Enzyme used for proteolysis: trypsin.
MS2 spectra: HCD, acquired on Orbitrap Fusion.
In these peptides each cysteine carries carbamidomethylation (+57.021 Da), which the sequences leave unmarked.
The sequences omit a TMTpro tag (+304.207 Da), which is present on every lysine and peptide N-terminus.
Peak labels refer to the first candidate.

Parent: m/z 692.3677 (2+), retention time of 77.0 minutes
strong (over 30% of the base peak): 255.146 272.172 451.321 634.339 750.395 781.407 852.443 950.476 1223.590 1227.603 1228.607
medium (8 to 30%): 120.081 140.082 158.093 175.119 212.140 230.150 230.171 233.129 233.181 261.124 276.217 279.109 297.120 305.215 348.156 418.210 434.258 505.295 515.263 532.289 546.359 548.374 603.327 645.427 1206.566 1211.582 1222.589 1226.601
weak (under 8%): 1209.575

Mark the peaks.
175.119 y1 +R, 272.172 y2 +P, 532.289 y4 +PY, 603.327 y5 +A, 750.395 y6 +F, 950.476 y8 +AE, 434.258 b1 +E, 505.295 b2 +A, 634.339 b3 +E, 781.407 b4 +F, 852.443 b5 +A, 158.093 y1-NH3, 255.146 y2-NH3, 418.210 y3-NH3, 515.263 y4-NH3, 233.129 int. PY-CO, 261.124 int. PY, 348.156 int. AEF, 120.081 Imm-F, 305.215 tag ion

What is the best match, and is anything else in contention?
* EAEFAPYPR [high, 99%]

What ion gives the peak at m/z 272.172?
You are looking at y2 at m/z 272.172, which corresponds to the last 2 residues (PR), charge 1+.

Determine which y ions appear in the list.
y1, y2, y4, y5, y6 and y8.